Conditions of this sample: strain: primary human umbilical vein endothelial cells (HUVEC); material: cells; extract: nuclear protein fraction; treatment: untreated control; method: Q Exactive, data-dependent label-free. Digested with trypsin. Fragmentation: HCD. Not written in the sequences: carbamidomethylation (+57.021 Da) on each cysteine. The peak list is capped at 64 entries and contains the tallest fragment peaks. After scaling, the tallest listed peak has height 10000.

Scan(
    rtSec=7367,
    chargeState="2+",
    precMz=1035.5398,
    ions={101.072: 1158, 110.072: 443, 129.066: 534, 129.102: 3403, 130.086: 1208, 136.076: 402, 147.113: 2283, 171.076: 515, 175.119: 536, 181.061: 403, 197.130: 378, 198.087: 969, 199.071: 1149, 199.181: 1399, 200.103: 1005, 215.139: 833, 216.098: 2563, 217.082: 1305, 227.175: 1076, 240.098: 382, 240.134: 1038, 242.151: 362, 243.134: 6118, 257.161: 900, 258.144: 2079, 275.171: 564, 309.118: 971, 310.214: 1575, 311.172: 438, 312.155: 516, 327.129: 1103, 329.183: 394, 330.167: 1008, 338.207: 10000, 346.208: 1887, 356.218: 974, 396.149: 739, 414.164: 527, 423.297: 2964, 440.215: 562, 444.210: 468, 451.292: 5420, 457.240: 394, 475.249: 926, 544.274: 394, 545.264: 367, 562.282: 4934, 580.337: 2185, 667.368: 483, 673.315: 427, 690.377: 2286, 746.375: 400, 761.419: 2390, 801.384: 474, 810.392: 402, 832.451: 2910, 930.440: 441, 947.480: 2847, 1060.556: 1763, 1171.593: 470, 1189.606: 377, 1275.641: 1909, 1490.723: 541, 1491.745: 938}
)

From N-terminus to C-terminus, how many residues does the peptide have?
Peptide length = 19 residues.

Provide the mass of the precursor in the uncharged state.
Taking the proton mass 1.00728 off the m/z and then multiplying by 2 gives 2069.065 Da.

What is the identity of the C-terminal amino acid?
That is lysine (K).

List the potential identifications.
[-17.0265]-QLLLESQSQLDAAKSEAQK
Confidence in the match: 0.99
Alternative assignments: n/a

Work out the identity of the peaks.
338.207  b3
243.134  int. LE
451.292  b4
562.282  y5
129.102  y1-H2O
423.297  a4
832.451  y8
947.480  y9
216.098  int. SQ
761.419  y7
690.377  y6
147.113  y1
580.337  b5
258.144  y2-NH3
1275.641  y12
346.208  y3
1060.556  y10
310.214  a3
199.181  int. LL-CO
217.082  int. ES
130.086  y1-NH3
101.072  imm. Q
199.071  int. ES-H2O
227.175  int. LL
330.167  int. LES
200.103  int. AQ
356.218  int. LLE
198.087  int. SQ-H2O
1491.745  b14-NH3
475.249  y4
257.161  y2-H2O
215.139  int. LE-CO
275.171  y2
1490.723  y14
312.155  int. LES-H2O
667.368  b6
801.384  y15-H2O++
1171.593  y11-NH3
444.210  int. SQLD
930.440  y9-NH3
810.392  y15++
746.375  b14-NH3++
329.183  y3-NH3
457.240  y4-H2O
544.274  y5-H2O
197.130  a2
545.264  y5-NH3
242.151  int. QL

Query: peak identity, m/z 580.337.
m/z 580.337 is identified as b5, representing the first 5 residues (QLLLE), charge 1+.

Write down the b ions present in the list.
b3, b4, b5 and b6.

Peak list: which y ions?
y1, y2, y3, y4, y5, y6, y7, y8, y9, y10, y12, y14 and y15.